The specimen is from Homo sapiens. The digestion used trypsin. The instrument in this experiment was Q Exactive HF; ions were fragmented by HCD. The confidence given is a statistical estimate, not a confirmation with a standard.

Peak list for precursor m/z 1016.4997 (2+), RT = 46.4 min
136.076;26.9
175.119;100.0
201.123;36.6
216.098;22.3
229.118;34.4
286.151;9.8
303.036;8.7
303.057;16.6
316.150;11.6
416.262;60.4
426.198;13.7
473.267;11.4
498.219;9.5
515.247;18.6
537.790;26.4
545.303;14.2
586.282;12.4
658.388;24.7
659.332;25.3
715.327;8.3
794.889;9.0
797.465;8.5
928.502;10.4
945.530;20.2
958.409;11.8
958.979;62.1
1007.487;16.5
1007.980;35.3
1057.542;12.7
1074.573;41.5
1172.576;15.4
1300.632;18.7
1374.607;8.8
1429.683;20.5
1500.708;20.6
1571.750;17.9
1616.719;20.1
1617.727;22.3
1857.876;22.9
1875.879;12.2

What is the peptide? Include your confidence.
DLSQAAEQDEMRLELQR, probability 99%

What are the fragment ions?
y1 (175.119), a2 (201.123), int(SQ) (216.098), b2 (229.118), y2-NH3 (286.151), b3 (316.150), y3 (416.262), b4-H2O (426.198), b5-NH3 (498.219), b5 (515.247), y8^2 (537.790), y4 (545.303), b6 (586.282), y5 (658.388), y10^2 (659.332), b7 (715.327), y13^2 (794.889), y6-NH3 (797.465), y7-NH3 (928.502), y7 (945.530), b9 (958.409), y16^2 (958.979), parent-H2O^2 (1007.487), parent-NH3^2 (1007.980), y8-NH3 (1057.542), y8 (1074.573), y9-NH3 (1172.576), y10-NH3 (1300.632), b12 (1374.607), y11-NH3 (1429.683), y12-NH3 (1500.708), y13-NH3 (1571.750), b14 (1616.719), b14+i (1617.727), b16 (1857.876)

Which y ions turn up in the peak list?
y1, y3, y4, y5, y7, y8, y10, y13 and y16.

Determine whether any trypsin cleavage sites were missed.
1 left uncut: after R12.

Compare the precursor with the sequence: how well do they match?
Computed m/z 1016.4918, giving +7.7 ppm error.